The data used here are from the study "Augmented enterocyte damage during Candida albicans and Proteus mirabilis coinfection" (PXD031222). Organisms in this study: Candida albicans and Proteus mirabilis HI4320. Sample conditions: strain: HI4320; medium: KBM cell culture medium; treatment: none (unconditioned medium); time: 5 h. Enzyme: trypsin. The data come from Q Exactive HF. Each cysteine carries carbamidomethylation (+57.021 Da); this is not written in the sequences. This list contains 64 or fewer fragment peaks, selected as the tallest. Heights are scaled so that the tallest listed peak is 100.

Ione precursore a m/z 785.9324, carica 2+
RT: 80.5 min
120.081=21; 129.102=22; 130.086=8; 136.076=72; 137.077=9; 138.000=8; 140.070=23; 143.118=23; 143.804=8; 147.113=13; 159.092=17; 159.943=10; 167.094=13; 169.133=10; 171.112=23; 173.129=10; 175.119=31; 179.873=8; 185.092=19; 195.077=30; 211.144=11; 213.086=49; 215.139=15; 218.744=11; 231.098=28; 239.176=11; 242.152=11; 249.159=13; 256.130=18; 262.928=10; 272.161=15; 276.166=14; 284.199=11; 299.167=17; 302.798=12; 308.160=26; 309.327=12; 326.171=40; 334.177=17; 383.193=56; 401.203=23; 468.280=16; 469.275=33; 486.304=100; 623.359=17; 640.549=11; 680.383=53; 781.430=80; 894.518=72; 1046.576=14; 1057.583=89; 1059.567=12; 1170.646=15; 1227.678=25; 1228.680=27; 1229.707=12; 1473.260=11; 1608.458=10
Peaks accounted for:
m/z 175.119: y(1)
m/z 276.166: y(2)
m/z 486.304: y(4)
m/z 623.359: y(5)
m/z 680.383: y(6)
m/z 781.430: y(7)
m/z 894.518: y(8)
m/z 1057.583: y(9)
m/z 1170.646: y(10)
m/z 1227.678: y(11)
m/z 231.098: b(2)
m/z 401.203: b(4)
m/z 469.275: y(4)-NH3
m/z 213.086: b(2)-H2O
m/z 326.171: b(3)-H2O
m/z 383.193: b(4)-H2O
m/z 143.118: LG-CO internal
m/z 171.112: LG internal
m/z 211.144: PI internal
m/z 215.139: TL internal
m/z 272.161: TLG internal
m/z 284.199: LGL internal
m/z 334.177: GLY internal
m/z 136.076: immonium Y
m/z 1228.680: y(11) iso1
Peptide call: ETLGLYLTGHPITR
ID confidence: 99%
Modified residues: none
Calculated monoisotopic mass: 1569.8515 Da
Mass error: -0.8 ppm
Share of listed intensity explained: 67%
From protein: DNA polymerase III subunit alpha (dnaE, B4F255)
Protein positions: 955-968
Precursor neutral mass: 1569.850 Da